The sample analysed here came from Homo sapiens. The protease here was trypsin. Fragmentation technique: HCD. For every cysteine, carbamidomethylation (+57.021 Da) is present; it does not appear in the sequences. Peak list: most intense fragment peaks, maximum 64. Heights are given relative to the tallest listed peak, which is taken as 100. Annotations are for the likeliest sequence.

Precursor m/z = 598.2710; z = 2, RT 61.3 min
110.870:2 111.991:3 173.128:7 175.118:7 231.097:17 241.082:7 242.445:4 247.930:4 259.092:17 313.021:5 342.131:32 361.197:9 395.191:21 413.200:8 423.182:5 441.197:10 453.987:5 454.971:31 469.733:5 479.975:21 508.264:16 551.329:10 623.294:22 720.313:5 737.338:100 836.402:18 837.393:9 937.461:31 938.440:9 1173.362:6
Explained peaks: {"y5": 737.338, "b3-H2O": 342.131, "y7": 937.461, "y4": 623.294, "y6": 836.402, "b2": 259.092, "a2": 231.097, "y3": 508.264, "b4-H2O": 441.197, "y2": 361.197, "y1": 175.118, "b2-H2O": 241.082, "y5-NH3": 720.313}
Top candidate: EETVNDFWR
Conf.: 70%
Not ruled out: Q[Deamidated]ETVNDFWR (prob. 20%)